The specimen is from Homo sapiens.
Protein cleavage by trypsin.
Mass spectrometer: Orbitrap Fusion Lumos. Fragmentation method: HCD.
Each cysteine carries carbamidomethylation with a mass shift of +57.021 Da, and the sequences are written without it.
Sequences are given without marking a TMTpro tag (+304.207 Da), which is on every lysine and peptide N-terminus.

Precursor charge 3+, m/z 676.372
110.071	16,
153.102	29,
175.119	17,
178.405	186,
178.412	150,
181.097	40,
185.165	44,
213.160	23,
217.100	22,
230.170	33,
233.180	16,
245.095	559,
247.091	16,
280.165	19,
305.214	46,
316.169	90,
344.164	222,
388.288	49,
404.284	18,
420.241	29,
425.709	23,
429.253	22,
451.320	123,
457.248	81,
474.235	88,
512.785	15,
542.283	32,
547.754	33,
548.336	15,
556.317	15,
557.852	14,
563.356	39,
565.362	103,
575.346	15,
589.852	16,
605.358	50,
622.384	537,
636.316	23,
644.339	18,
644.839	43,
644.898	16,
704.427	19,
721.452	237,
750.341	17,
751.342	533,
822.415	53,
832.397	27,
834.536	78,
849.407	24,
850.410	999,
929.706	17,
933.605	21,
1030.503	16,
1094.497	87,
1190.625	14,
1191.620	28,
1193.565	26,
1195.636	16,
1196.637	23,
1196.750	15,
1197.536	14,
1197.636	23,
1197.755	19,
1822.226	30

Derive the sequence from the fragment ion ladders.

The precursor sits at m/z 676.372 with charge 3+, so the neutral mass is 2026.094 Da.

y-ion ladder, read starting at the C-terminus, from H2O plus a proton (19.018):
y1 451.320: +432.302 = K(+304.21)
y2 565.362: +114.042 = N
y3 622.384: +57.022 = G
y4 721.452: +99.068 = V
y5 834.536: +113.084 = L/I
y6 933.605: +99.069 = V
Between the last y ion and the whole peptide (MH+): 1093.50 = an unread stretch

The b series goes from the N-terminus, and its starting value is a proton (1.007):
b1 420.241: +419.234 = D with the terminal +304.21
b3 636.316: +216.075 = tentatively D + T, or E + S, order unknown
b4 751.342: +115.026 = D
b5 850.410: +99.068 = V
b7 1094.497: +244.087 = tentatively D + E, or M(+15.99) + P, order unknown
b8 1193.565: +99.068 = V

What the steps support is D[216.075 Da]DV[244.087 Da]VLVGNK; they leave the rest open. L is written for L/I.

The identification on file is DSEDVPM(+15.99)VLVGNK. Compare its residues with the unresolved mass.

The gap of 216.075 is SE, calculated 216.075.
The gap of 244.087 is PM(+15.99), calculated 244.088.
Whole peptide: calculated 2026.090 Da, measured 2026.094.

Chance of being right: 0.99
Peak assignments:
mz,ion
451.320,y1
565.362,y2
622.384,y3
721.452,y4
834.536,y5
933.605,y6
420.241,b1
636.316,b3
751.342,b4
850.410,b5
1094.497,b7
1193.565,b8
548.336,y2-NH3
605.358,y3-NH3
704.427,y4-NH3
832.397,b5-H2O
1030.503,b7-CH4SO
822.415,a5
185.165,internal VL-CO
213.160,internal VL
217.100,internal PM(+15.99)-CO
245.095,internal PM(+15.99)
344.164,internal VPM(+15.99)
457.248,internal PM(+15.99)VL
556.317,internal PM(+15.99)VLV
305.214,whole tag